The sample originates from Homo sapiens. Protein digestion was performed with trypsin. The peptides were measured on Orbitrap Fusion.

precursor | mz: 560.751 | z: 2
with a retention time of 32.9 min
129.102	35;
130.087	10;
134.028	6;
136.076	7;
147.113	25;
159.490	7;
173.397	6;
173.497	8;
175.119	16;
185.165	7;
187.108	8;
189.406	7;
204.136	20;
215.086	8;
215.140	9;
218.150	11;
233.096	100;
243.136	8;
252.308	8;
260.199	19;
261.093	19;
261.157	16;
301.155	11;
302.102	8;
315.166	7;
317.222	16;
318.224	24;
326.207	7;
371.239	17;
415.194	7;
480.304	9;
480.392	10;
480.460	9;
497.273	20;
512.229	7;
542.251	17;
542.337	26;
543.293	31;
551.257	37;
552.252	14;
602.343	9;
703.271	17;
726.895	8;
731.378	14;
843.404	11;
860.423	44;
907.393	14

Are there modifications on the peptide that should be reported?
Yes: carboxymethylation on C1.

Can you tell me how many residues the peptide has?
A total of 10 residues.

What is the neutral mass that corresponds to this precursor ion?
1119.487 Da [(m/z − 1.00728) × 2].

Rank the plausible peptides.
  C[+58.0055]VEENNGVAK (confidence 0.99)

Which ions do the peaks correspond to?
| m/z | ion |
|---|---|
| 129.102 | y1-H2O |
| 130.087 | y1-NH3 |
| 134.028 | a1 |
| 147.113 | y1 |
| 218.150 | y2 |
| 233.096 | a2 |
| 261.093 | b2 |
| 317.222 | y3 |
| 552.252 | precursor-NH3²⁺ |
| 731.378 | y7 |
| 843.404 | y8-NH3 |
| 860.423 | y8 |

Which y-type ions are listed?
y1, y2, y3, y7 and y8.

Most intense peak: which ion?
Ion a2 is the peak at m/z 233.096: the first 2 residues (CV), charge 1+, minus CO.

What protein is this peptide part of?
Neutral amino acid transporter B(0) (SLC1A5, Q15758), residues 363 to 372.

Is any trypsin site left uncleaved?
Count: 0.